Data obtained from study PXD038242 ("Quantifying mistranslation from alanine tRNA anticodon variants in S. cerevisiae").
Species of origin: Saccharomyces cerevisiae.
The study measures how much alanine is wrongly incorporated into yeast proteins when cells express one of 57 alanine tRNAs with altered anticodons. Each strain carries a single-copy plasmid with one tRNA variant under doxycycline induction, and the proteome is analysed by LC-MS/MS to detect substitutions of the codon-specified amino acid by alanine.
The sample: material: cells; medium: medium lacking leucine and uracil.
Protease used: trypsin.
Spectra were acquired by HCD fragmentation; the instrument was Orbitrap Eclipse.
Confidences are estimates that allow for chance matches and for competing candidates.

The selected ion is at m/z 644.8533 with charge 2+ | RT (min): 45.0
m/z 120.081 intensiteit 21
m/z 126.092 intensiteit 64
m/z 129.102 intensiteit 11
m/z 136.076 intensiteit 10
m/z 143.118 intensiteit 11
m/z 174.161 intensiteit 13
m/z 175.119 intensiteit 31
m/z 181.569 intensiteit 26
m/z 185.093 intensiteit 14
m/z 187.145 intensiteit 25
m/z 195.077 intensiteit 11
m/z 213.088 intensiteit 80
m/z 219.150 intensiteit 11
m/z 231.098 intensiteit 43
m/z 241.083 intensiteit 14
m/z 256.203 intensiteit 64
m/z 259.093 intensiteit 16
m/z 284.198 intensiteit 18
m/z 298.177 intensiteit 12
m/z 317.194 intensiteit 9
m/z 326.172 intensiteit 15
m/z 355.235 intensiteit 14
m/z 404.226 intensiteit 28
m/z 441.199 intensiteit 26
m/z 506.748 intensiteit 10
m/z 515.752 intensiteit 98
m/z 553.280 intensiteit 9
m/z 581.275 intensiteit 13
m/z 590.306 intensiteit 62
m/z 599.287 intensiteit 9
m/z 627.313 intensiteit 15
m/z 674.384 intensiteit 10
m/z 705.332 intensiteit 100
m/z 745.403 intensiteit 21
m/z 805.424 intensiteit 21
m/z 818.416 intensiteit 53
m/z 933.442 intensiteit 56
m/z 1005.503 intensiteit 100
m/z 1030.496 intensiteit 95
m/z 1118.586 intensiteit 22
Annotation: y1 175.119, y5 674.384, y6 805.424, y8 1005.503, y9 1118.586, b2 284.198, b3 355.235, a1 143.118, a2 256.203, immonium K(ac)-NH3 126.092
Putative IDs: {"K[+42.0106]LAEMEK[+42.0106]SLR": 0.90}
Modifications: acetylation on K1 and acetylation on K7; Formula: C55H97N15O18S; Monoisotopic mass: 1287.6857 Da; Precursor mass error: +4.9 ppm; Bonds covered: 6 of 9; Protein's organism: Saccharomyces cerevisiae